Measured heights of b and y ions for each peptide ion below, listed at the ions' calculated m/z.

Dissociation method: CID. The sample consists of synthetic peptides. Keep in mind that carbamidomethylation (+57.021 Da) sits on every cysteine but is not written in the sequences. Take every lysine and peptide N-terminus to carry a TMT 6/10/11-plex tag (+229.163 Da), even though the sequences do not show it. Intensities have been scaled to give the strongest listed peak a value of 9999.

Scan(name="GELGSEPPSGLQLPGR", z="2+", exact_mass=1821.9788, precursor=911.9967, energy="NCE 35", mzs=[287.192, 329.193, 416.234, 442.277, 529.318, 570.336, 586.340, 673.372, 683.420, 740.441, 802.414, 827.473, 899.467, 924.526, 1021.579, 1083.552, 1140.573, 1150.621, 1237.654, 1253.657, 1294.675, 1381.716, 1407.759, 1494.800, 1536.802, 1648.874], intensities=[200, 500, 1500, 200, 900, 200, 800, 1400, 100, 400, 6801, 300, 300, 500, 9999, 200, 200, 500, 500, 300, 1200, 600, 700, 800, 100, 200], label=["b1", "y3", "b2", "y4", "b3", "y5", "b4", "b5", "y6", "y7", "b6", "y8", "b7", "y9", "y10", "b9", "b10", "y11", "y12", "b11", "y13", "b12", "y14", "b13", "y15", "b15"])

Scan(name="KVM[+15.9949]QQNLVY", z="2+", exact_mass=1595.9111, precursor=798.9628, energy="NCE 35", mzs=[545.328, 587.428, 602.350, 658.892, 686.497, 708.426, 833.532, 961.591, 1089.649], intensities=[200, 200, 1700, 6401, 200, 9999, 100, 100, 100], label=["b5++", "b1", "b6++", "b7++", "b2", "b8++", "b3", "b4", "b5"])

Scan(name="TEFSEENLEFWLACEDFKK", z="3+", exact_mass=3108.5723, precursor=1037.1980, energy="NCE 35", mzs=[331.218, 367.270, 376.276, 440.805, 460.260, 498.318, 562.839, 607.329, 642.855, 678.373, 694.361, 733.534, 734.915, 823.404, 827.955, 880.602, 901.489, 952.446, 966.010, 995.629, 1022.553, 1066.489, 1079.574, 1124.672, 1144.095, 1179.573, 1208.617, 1252.133, 1284.702, 1308.616, 1325.667, 1355.739, 1367.659, 1390.188, 1455.684, 1468.823, 1641.763, 1654.903, 1754.848, 1801.971, 1825.885, 1985.915], intensities=[444, 222, 3332, 8886, 1999, 1555, 1666, 1777, 889, 3110, 2110, 2110, 2333, 4443, 2556, 4111, 7333, 4111, 3110, 3776, 1444, 5000, 1888, 2444, 1999, 3776, 333, 3776, 5556, 5331, 3889, 9999, 5331, 2221, 6557, 4777, 1444, 1999, 2221, 444, 1333, 111], label=["b1", "y2++", "y1", "y3++", "b2", "y4++", "y5++", "b3", "y6++", "y7++", "b4", "y2", "y8++", "b5", "y9++", "y3", "y10++", "b6", "y11++", "y4", "y12++", "b7", "y13++", "y5", "y14++", "b8", "y15++", "y16++", "y6", "b9", "y17++", "y7", "b18++", "y18++", "b10", "y8", "b11", "y9", "b12", "y10", "b13", "b14"])

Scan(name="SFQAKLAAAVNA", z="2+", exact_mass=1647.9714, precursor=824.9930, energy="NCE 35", mzs=[317.202, 464.271, 567.358, 592.329, 593.361, 602.876, 629.362, 638.395, 663.366, 666.896, 673.913, 723.448, 780.469, 986.620, 1020.624, 1057.657, 1133.708, 1185.715, 1204.745, 1275.782, 1332.784, 1346.820, 1445.888], intensities=[200, 200, 1800, 400, 200, 2900, 200, 7099, 400, 200, 9398, 7299, 9999, 300, 400, 300, 400, 200, 500, 300, 200, 200, 200], label=["b1", "b2", "b6++", "b3", "y10++", "b7++", "y7", "b8++", "b4", "y11++", "b9++", "b10++", "b11++", "y8", "b5", "y9", "b6", "y10", "b7", "b8", "y11", "b9", "b10"])

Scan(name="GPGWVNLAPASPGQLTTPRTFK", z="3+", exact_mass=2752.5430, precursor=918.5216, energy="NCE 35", mzs=[287.192, 376.276, 384.244, 439.276, 441.266, 489.800, 523.344, 540.324, 624.392, 627.345, 660.896, 689.406, 726.414, 737.933, 780.493, 816.967, 840.457, 865.494, 877.546, 901.012, 953.541, 957.554, 978.593, 1014.576, 1024.578, 1064.110, 1065.587, 1079.641, 1116.110, 1157.149, 1185.660, 1189.645, 1192.725, 1234.187, 1279.700, 1320.784, 1377.805, 1474.858, 1561.890, 1729.980, 1801.017, 1877.012], intensities=[200, 1100, 100, 200, 400, 400, 300, 200, 500, 1800, 200, 300, 1800, 1700, 200, 700, 2199, 9999, 1600, 4299, 2300, 1100, 500, 2300, 4399, 800, 400, 800, 600, 400, 100, 700, 900, 1300, 1300, 200, 500, 1400, 300, 1100, 200, 100], label=["b1", "y1", "b2", "y5++", "b3", "y6++", "y2", "y7++", "y3", "b4", "y9++", "y10++", "b5", "y11++", "y4", "y13++", "b6", "y14++", "y5", "y15++", "b7", "y16++", "y6", "y17++", "b8", "y18++", "b19++", "y7", "b20++", "y19++", "y20++", "b21++", "y8", "y21++", "b11", "y9", "y10", "y11", "y12", "y14", "y15", "b17"])